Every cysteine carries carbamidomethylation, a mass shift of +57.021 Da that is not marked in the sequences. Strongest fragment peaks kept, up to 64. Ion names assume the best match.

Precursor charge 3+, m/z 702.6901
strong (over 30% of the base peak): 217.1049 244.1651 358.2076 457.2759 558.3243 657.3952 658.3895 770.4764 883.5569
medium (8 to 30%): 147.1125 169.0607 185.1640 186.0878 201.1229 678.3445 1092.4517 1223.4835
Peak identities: y(1) = 147.11, internal-VT = 201.12, y(2) = 244.17, y(3) = 358.21, y(4) = 457.28, y(5) = 558.32, y(6) = 657.40, y(7) = 770.48, y(8) = 883.56, b(10) = 1092.45
Peptide matches:
- TSKWEGNSDSMILVTVNPK 0.99
Mods: none
Theoretical neutral mass: 2105.0463 Da
Error: +1.0 ppm
Share of listed intensity explained: 73%
Bond coverage: 9 of 18
Measured neutral mass: 2105.048 Da

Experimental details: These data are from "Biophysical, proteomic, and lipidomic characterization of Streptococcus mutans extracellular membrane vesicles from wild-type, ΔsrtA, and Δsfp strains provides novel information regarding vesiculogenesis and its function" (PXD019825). The sample derives from Streptococcus mutans serotype C. Sample details: material: cytoplasmic membrane; medium: Terleckyj defined medium; genotype: sfp deletion. The peptides come from proteins digested with trypsin. The mass spectrometer used for acquisition was Q Exactive HF.